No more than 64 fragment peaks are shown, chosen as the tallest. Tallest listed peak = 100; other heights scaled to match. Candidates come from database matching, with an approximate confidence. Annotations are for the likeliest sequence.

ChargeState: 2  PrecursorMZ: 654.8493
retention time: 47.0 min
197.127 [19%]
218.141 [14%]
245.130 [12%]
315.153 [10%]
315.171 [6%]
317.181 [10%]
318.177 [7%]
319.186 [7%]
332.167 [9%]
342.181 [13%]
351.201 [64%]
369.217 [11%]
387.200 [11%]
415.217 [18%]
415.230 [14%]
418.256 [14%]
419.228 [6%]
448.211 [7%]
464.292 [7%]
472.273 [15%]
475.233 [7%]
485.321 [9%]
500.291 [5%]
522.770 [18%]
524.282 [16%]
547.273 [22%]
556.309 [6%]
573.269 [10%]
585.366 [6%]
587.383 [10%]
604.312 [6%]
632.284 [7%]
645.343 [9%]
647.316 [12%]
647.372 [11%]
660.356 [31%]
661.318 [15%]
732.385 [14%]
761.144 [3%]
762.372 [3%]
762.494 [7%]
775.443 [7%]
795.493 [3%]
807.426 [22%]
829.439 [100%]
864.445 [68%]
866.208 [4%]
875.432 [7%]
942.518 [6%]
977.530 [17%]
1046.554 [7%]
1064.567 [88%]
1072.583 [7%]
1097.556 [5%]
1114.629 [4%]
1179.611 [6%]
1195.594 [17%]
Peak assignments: 448.211 -> y4, 547.273 -> y5, 660.356 -> y6, 807.426 -> y7, 864.445 -> y8, 977.530 -> y9, 1064.567 -> y10, 1195.594 -> y11, 245.130 -> b2, 332.167 -> b3, 315.171 -> y3-H2O, 1046.554 -> y10-H2O
Possible sequences:
1. LMSIGFIVDEGK (0.99)
Molecular formula: C59H97N13O18S
Calculated monoisotopic mass: 1307.6795 Da
Error: +3.5 ppm
Explained intensity: 35%
Backbone bonds with an ion: 8 of 11
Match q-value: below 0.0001
Protein match: Iron-sulfur cluster carrier protein (CCNA_02180, A0A0H3CBE0)
Species: Caulobacter vibrioides
Order not shown by the fragments: D9-K12

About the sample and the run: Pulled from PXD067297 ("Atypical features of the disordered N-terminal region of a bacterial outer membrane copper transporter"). The origin of the sample is Caulobacter vibrioides NA1000. Recorded for this sample: strain: NA1000; medium: PYE. Proteins were proteolysed with trypsin. The experiment used timsTOF Pro as its mass spectrometer.